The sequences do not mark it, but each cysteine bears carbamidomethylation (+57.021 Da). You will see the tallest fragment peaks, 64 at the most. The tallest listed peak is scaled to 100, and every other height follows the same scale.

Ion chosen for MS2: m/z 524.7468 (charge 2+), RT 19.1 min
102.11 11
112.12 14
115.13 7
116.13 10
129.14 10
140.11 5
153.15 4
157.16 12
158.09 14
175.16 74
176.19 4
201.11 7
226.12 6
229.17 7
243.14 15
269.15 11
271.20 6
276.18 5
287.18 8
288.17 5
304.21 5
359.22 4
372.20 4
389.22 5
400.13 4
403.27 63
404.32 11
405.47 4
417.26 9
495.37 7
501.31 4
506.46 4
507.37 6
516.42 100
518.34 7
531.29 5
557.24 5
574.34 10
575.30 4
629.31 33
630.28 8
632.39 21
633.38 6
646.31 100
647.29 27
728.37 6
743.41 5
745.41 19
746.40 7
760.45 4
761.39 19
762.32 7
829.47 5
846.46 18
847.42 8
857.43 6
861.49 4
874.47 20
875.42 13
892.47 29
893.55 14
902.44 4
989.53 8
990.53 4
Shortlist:
1. RMEGGDVER, probability 0.99
Elemental formula: C40H69N15O16S
Calculated monoisotopic mass: 1047.4767 Da
Explained intensity: 66%
Bonds covered: 7 of 8
Source protein: Uncharacterized protein (Tb10.26.0630, Q389K6)
Location: 673-681
Residues the ladder does not order: none
Peak labels:
129.14  a1
157.16  y1-H2O
158.09  y1-NH3
175.16  y1
271.20  b2-NH3
287.18  y2-NH3
304.21  y2
389.22  a3
400.13  b3-NH3
403.27  y3
404.32  y3 iso1
417.26  b3
501.31  y4-NH3
518.34  y4
531.29  b5
557.24  y5-H2O
629.31  b6-NH3
630.28  b6-NH3 iso1
632.39  y6
633.38  y6 iso1
646.31  b6
647.29  b6 iso1
728.37  b7-NH3
743.41  y7-H2O
745.41  b7
746.40  b7 iso1
761.39  y7
762.32  y7 iso1
846.46  a8
857.43  b8-NH3
874.47  b8
892.47  y8
893.55  y8 iso1

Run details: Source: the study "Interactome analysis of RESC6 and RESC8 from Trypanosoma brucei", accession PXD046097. The material is from Trypanosoma brucei. Biotin labelling (100 µM, 20 min), mitochondrial isolation, streptavidin bead pulldown, SDS-aided on-bead precipitation and trypsin digestion; nano-LC on a 65 cm CSH C18 column, Orbitrap Fusion Lumos, DDA with HCD and ion trap MS2. Recorded for this sample: strain: procyclic form 29-13; material: mitochondrial extract; extract: streptavidin pulldown of biotinylated proteins; genotype: RESC6-TurboID, RESC14 RNAi. The protease here was trypsin. Measured on Orbitrap Fusion Lumos (HCD). Fragment masses are of low resolution, good to about 0.5 m/z.